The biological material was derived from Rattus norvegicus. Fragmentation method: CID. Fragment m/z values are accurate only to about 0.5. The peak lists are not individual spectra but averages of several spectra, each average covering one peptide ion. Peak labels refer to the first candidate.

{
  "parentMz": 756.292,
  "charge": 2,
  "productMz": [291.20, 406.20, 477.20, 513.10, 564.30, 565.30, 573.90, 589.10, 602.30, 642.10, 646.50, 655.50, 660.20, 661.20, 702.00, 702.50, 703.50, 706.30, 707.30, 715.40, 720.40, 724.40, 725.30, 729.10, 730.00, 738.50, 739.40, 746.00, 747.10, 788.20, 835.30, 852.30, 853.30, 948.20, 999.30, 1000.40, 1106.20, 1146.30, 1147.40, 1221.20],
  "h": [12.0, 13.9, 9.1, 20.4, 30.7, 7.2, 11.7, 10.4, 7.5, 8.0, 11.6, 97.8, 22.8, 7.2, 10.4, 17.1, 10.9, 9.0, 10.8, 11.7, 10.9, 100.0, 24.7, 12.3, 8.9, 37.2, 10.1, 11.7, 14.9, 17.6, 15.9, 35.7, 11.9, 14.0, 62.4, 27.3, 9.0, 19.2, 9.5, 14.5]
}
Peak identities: 291.20 [y3+ +GSK], 406.20 [y4+ +D], 477.20 [y5+ +A], 564.30 [y6+ +S], 724.40 [y7+ +C[+57.0215]], 852.30 [y8+ +Q], 999.30 [y9+ +F], 1146.30 [y10+ +M[+15.9949]], 573.90 [y10++], 655.50 [y11++ +Y], 513.10 [b4+], 660.20 [b5+ +F], 788.20 [b6+ +Q], 948.20 [b7+ +C[+57.0215]], 1106.20 [b9+ +SA], 1221.20 [b10+ +D], 706.30 [y7-H2O+], 707.30 [y7-NH3+], 835.30 [y8-NH3+], 642.10 [b5-H2O+], 747.10 [precursor-H2O++], 565.30 [y6+ isotope], 661.20 [b5+ isotope], 725.30 [y7+ isotope], 853.30 [y8+ isotope], 1000.40 [y9+ isotope], 1147.40 [y10+ isotope]
Best hit: SDYM[+15.9949]FQC[+57.0215]SADGSK
Chance of being right: 99%
PTMs: oxidation on M4 and carbamidomethylation on C7; Monoisotopic mass: 1510.5704 Da; Protein match: Glutathione synthetase (Gss, P46413); Order not fixed by the main ion series: S1-D2, G11-K13